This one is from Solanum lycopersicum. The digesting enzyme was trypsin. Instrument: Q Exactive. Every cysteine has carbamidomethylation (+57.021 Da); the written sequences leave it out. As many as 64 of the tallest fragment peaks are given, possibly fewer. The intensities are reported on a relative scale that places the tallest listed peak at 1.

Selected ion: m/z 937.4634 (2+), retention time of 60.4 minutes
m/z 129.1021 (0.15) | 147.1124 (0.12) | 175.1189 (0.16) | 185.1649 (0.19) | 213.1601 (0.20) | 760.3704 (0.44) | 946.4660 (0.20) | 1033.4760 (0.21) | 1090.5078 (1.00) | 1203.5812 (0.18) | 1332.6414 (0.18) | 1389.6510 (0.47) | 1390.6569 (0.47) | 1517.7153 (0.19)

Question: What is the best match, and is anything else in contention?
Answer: LVGSQGEIGSWGHEYVR
Confidence: 0.99

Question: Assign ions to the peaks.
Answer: y1 = 175.1189, y6 = 760.3704, y7 = 946.4660, y8 = 1033.4760, y9 = 1090.5078, y10 = 1203.5812, y11 = 1332.6414, y12 = 1389.6510, y13 = 1517.7153, b2 = 213.1601, a2 = 185.1649, y12 isotope = 1390.6569